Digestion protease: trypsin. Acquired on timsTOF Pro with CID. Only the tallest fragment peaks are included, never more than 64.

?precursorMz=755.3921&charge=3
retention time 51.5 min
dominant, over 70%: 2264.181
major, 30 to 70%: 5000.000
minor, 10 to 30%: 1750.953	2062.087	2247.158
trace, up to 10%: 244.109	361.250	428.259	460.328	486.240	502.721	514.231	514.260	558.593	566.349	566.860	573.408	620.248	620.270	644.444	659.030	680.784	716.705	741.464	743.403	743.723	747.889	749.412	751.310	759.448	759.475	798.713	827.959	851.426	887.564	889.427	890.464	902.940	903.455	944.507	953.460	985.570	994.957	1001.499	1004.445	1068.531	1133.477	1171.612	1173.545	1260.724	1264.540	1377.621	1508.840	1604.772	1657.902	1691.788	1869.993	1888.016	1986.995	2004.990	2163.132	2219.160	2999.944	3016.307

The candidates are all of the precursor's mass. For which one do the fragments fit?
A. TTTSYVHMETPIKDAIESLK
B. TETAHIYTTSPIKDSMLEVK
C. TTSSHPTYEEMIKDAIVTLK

The answer is TTSSHPTYEEMIKDAIVTLK, option C.

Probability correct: 99%
Fragment assignments:
y3: 361.25
y4: 460.33
y5: 573.41
y6: 644.44
y7: 759.48
y8: 887.56
y10 2+: 566.35
y11: 1260.72
y15: 1750.95
y16: 1888.02
y16 2+: 944.51
y18: 2062.09
y19: 2163.13
b5: 514.23
b9: 1004.45
b9 2+: 502.72
b10: 1133.48
b11: 1264.54
b12: 1377.62
b15: 1691.79
b16 2+: 902.94
b18: 2004.99
y7-H2O: 741.46
y16-H2O: 1869.99
b18-H2O: 1987.00
a5: 486.24
prec: 2264.18
internal IKDA: 428.26
internal PTYEE: 620.27
internal PTYEEM: 751.31